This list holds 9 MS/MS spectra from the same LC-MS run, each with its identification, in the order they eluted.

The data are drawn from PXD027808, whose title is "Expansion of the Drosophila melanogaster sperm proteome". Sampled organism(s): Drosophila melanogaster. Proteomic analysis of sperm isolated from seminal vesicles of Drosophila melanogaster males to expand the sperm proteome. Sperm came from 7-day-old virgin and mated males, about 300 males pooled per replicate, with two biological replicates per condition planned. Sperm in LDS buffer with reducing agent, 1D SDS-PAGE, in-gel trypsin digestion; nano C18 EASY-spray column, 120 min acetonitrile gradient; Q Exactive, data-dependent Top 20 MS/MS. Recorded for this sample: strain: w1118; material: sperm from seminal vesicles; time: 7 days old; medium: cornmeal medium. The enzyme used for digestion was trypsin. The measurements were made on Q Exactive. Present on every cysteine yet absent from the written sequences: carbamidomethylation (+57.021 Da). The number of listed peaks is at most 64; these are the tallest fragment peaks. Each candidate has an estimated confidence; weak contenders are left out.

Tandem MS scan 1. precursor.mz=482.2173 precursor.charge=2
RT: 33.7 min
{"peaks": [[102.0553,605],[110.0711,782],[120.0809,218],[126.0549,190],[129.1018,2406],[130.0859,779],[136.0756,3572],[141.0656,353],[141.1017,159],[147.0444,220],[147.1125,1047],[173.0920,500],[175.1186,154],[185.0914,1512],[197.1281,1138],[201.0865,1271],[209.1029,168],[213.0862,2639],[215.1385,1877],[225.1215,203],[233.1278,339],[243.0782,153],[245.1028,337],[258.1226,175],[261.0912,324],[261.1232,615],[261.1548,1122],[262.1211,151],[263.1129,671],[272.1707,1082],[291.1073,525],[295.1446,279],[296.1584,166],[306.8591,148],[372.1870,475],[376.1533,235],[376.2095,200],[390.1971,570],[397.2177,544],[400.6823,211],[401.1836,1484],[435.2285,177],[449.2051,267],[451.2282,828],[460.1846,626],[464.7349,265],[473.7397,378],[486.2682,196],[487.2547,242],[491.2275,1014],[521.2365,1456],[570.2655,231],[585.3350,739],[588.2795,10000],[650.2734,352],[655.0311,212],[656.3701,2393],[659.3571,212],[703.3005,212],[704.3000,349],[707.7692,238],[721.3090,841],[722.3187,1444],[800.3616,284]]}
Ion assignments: y1 +K = 147.1125, y4 +PSC = 491.2275, y5 +P = 588.2795, y6 +D = 703.3005, y7 +P = 800.3616, y7++ = 400.6823, b2 +YP = 261.1232, b3 +D = 376.1533, y1-H2O = 129.1018, y1-NH3 = 130.0859, a2 = 233.1278, imm(Y) = 136.0756
Best hit: YPDPPSCK
Estimated confidence: high

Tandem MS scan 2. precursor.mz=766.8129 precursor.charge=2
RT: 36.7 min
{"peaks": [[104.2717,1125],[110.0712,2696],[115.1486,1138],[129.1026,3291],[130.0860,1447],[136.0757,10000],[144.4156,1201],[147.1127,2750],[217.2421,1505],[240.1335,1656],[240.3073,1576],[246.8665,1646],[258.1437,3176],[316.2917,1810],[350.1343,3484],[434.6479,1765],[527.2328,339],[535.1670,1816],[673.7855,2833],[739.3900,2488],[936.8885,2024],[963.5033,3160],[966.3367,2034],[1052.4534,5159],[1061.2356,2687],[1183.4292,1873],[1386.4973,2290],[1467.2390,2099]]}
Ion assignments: y1 +K = 147.1127, y8 = 1052.4534, y10++ +YM = 673.7855, b3 +ADY = 350.1343, b8 = 966.3367, b11 +YQE = 1386.4973, y1-H2O = 129.1026, y1-NH3 = 130.0860, y2-H2O = 258.1437, imm(H) = 110.0712, imm(Y) = 136.0757
Best hit: ADYMHCSTYQEK
Estimated confidence: fairly high

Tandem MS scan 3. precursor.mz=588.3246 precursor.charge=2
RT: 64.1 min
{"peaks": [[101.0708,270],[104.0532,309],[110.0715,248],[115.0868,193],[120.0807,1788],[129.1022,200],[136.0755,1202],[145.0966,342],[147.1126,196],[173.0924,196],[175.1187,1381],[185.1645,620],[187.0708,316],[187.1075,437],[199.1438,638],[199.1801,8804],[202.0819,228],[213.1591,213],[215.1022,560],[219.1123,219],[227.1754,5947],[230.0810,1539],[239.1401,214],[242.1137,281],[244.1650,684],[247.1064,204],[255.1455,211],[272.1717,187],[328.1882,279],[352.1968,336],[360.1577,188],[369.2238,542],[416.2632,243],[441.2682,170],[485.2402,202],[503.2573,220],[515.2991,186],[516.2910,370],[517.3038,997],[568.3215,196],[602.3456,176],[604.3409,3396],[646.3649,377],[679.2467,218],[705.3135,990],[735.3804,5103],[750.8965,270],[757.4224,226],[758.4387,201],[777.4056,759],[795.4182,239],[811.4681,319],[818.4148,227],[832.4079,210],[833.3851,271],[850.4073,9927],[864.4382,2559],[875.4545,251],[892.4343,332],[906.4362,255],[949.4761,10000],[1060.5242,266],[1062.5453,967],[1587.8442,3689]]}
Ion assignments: y1 +R = 175.1187, y3 +QL = 416.2632, y4 +T = 517.3038, y5 +S = 604.3409, y6 +M = 735.3804, y7 +D = 850.4073, y8 +V = 949.4761, b2 +LL = 227.1754, b4 +VD = 441.2682, y7-NH3 = 833.3851, a2 = 199.1801, int. LV-CO = 185.1645, int. VD-CO = 187.1075, int. LV = 213.1591, int. VD = 215.1022, int. LVD = 328.1882, imm(Q) = 101.0708, imm(M) = 104.0532
Best hit: LLVDMSTQLR
Estimated confidence: high

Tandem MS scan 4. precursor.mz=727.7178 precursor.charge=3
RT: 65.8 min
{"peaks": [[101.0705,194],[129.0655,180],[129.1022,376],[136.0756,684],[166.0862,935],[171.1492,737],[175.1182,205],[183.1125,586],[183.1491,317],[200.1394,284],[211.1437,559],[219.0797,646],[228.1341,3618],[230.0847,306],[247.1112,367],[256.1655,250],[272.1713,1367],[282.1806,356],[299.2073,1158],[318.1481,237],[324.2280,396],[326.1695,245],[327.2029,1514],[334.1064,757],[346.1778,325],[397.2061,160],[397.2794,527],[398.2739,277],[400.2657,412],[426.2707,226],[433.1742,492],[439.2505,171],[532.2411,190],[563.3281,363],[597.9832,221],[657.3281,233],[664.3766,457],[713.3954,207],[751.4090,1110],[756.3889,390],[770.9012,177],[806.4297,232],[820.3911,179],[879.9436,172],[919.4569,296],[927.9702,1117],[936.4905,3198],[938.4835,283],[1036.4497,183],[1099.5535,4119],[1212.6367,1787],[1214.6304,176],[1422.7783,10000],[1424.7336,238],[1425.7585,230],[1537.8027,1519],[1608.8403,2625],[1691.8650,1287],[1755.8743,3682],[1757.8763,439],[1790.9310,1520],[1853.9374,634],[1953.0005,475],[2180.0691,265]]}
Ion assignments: y1 +R = 175.1182, y2 +P = 272.1713, y3 +K = 400.2657, y4 +Y = 563.3281, y5 +T = 664.3766, y6 +S = 751.4090, y8 +GQ = 936.4905, y9 +Y = 1099.5535, y10 +L = 1212.6367, y12 +PL = 1422.7783, y13 +D = 1537.8027, y14 +A = 1608.8403, y15 +M[Oxidation] = 1755.8743, y16++ +V = 927.9702, b2 +AG = 129.0655, b3 +V = 228.1341, b4 +V = 327.2029, b5 +V = 426.2707, y8-NH3 = 919.4569, y15-CH4SO = 1691.8650, y16-CH4SO = 1790.9310, a2 = 101.0705, a3 = 200.1394, a4 = 299.2073, a5 = 398.2739, int. PL-CO = 183.1491, int. PL = 211.1437, int. M[Oxidation]A = 219.0797, int. VM[Oxidation] = 247.1112, int. GVV = 256.1655, int. VM[Oxidation]A = 318.1481, int. PLL = 324.2280, int. DPL = 326.1695, int. M[Oxidation]AD = 334.1064, int. VVM[Oxidation] = 346.1778, int. ADPL = 397.2061, int. VM[Oxidation]AD = 433.1742, imm(Y) = 136.0756
Best hit: AGVVVM[Oxidation]ADPLLYGQSTYKPR
Estimated confidence: high

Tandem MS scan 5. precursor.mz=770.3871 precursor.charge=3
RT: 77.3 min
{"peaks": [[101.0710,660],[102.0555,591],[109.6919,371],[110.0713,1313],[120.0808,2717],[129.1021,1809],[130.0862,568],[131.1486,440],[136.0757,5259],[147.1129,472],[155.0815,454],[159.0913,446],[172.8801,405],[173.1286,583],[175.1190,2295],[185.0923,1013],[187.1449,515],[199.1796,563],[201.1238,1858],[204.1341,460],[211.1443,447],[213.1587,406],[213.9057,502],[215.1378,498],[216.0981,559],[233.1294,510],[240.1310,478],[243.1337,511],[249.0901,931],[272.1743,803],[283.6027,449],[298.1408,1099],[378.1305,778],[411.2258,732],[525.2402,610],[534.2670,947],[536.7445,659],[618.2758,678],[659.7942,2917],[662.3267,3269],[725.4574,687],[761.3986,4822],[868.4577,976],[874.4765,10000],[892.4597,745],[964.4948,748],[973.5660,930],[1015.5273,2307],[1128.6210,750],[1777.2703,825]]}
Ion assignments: y1 +R = 175.1190, y4 +EMV = 534.2670, y5 +Q = 662.3267, y6 +V = 761.3986, y7 +L = 874.4765, b10++ = 618.2758, b11-H2O++ = 659.7942, a2 = 233.1294, int. TV-CO = 173.1286, int. TL-CO = 187.1449, int. TV = 201.1238, int. VL = 213.1587, int. TL = 215.1378, int. QS = 216.0981, imm(Q) = 101.0710, imm(E) = 102.0555, imm(H) = 110.0713, imm(Y) = 136.0757
Best hit: YPTLYHQSMNTVLVQEMVR
Estimated confidence: fairly high

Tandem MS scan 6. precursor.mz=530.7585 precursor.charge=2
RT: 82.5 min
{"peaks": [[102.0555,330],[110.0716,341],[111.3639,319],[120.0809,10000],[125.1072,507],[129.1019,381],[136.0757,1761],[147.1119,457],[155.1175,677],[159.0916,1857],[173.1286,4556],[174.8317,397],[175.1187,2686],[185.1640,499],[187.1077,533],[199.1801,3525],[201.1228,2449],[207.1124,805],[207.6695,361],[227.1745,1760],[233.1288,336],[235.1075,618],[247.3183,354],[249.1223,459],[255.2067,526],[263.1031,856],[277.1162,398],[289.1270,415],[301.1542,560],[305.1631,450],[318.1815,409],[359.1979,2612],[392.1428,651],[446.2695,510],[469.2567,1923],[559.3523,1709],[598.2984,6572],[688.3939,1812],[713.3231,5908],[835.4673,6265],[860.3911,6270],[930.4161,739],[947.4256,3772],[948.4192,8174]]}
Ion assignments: y1 +R = 175.1187, y3 +FF = 469.2567, y4 +E = 598.2984, y5 +D = 713.3231, y6 +F = 860.3911, y7 +S = 947.4256, b2 +LS = 201.1228, y2-NH3 = 305.1631, a2 = 173.1286, int. SF-CO = 207.1124, int. SF = 235.1075, int. EF-CO = 249.1223, int. FD = 263.1031, int. EF = 277.1162, int. FDE = 392.1428, imm(E) = 102.0555, imm(F) = 120.0809
Best hit: LSFDEFFR
Estimated confidence: high

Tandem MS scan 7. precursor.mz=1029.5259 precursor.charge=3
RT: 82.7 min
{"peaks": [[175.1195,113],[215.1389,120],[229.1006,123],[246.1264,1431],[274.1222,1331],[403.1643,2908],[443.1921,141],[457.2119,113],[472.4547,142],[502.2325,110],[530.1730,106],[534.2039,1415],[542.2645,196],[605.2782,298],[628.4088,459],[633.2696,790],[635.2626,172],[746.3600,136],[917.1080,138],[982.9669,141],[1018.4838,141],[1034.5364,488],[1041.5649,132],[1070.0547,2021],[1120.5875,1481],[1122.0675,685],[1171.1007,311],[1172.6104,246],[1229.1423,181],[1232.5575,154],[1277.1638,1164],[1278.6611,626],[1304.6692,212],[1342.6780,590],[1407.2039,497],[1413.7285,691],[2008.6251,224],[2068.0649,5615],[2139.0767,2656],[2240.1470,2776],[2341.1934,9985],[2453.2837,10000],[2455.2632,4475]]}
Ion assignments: y1 +R = 175.1195, y5 = 628.4088, y9 = 1041.5649, y12 +ESR = 1413.7285, y18 = 2068.0649, y18++ = 1034.5364, y19 +A = 2139.0767, y19++ = 1070.0547, y20 +T = 2240.1470, y20++ = 1120.5875, y21 +T = 2341.1934, y21++ = 1171.1007, y23++ +VI = 1277.1638, y24++ +M = 1342.6780, y25++ +E = 1407.2039, b2 +CL = 274.1222, b3 +E = 403.1643, b4 +M = 534.2039, b5 +V = 633.2696, b6 +I = 746.3600, a2 = 246.1264, a5 = 605.2782, int. IT = 215.1389
Best hit: CLEMVITTAPEIVTDESRPNSDLLLNR
Estimated confidence: fairly high

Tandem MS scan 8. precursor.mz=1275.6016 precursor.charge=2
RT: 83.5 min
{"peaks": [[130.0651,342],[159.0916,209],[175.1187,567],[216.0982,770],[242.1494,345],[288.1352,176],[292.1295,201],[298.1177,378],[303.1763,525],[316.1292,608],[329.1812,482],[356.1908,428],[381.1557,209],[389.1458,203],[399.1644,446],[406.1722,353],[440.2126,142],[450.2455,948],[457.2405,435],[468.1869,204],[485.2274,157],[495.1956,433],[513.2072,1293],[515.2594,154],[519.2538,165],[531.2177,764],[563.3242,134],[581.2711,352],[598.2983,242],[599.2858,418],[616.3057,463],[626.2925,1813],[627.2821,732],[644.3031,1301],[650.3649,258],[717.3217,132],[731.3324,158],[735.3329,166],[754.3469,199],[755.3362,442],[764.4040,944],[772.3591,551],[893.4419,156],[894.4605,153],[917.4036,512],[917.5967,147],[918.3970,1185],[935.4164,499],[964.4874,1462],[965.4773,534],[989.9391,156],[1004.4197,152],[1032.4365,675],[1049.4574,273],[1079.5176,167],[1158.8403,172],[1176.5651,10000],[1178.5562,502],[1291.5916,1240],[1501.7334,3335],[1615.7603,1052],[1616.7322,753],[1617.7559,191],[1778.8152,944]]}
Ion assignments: y1 +R = 175.1187, y2 +Q = 303.1763, y3 +F = 450.2455, y4 +L = 563.3242, y5 +S = 650.3649, y6 +N = 764.4040, y7 +E = 893.4419, y8 +A = 964.4874, y9 +D = 1079.5176, y10 +P = 1176.5651, y11 +D = 1291.5916, y13 +PI = 1501.7334, y14 +N = 1615.7603, y15 +Y = 1778.8152, b2 +EW = 316.1292, b4 +TN = 531.2177, b5 +I = 644.3031, b6 +Q = 772.3591, b7 +Y = 935.4164, b8 +N = 1049.4574, b2-H2O = 298.1177, b3-H2O = 399.1644, b4-H2O = 513.2072, b5-H2O = 626.2925, b5-NH3 = 627.2821, b6-H2O = 754.3469, b6-NH3 = 755.3362, b7-H2O = 917.4036, b7-NH3 = 918.3970, b8-NH3 = 1032.4365, a2 = 288.1352, a5 = 616.3057, int. TN = 216.0982, int. IQ = 242.1494, int. QY = 292.1295, int. TNI = 329.1812, int. NIQ = 356.1908, int. QYN = 406.1722, int. NPID = 440.2126, int. TNIQ = 457.2405, int. WTNI = 515.2594, int. NIQY = 519.2538, imm(W) = 159.0916
Best hit: EWTNIQYNPIDPDAENSLFQR
Estimated confidence: high

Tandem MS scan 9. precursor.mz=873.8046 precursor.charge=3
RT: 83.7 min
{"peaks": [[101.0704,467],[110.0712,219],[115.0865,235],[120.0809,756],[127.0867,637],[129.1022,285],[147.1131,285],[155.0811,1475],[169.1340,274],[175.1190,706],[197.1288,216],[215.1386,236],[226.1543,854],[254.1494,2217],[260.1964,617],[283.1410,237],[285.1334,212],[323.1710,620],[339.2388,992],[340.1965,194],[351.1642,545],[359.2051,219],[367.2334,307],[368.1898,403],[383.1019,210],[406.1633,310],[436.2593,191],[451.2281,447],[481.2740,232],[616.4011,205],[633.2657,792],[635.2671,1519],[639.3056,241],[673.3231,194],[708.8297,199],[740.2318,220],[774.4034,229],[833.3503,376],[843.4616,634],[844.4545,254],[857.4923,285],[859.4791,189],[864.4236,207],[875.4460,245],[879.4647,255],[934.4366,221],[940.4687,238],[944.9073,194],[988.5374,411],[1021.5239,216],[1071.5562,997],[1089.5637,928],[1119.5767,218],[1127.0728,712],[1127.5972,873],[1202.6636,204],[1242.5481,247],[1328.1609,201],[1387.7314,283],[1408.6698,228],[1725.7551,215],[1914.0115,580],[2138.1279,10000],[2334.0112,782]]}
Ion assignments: y1 +K = 147.1131, y2 +L = 260.1964, y5 +KLD = 616.4011, y7 +QD = 859.4791, y8 +E = 988.5374, y9 +T = 1089.5637, y10 +I = 1202.6636, y12 +NA = 1387.7314, y16++ = 879.4647, y18 +GV = 1914.0115, y19++ +Q = 1021.5239, y21++ +NP = 1127.0728, b2 +GP = 155.0811, b3 +V = 254.1494, b4 +I = 367.2334, b5 +N = 481.2740, b12 = 1119.5767, y1-H2O = 129.1022, y9-H2O = 1071.5562, b9-H2O = 844.4545, a2 = 127.0867, a3 = 226.1543, a4 = 339.2388, int. PQG = 283.1410, imm(Q) = 101.0704
Best hit: GPVINPQGVAADLNAITEQDKLDLK
Estimated confidence: high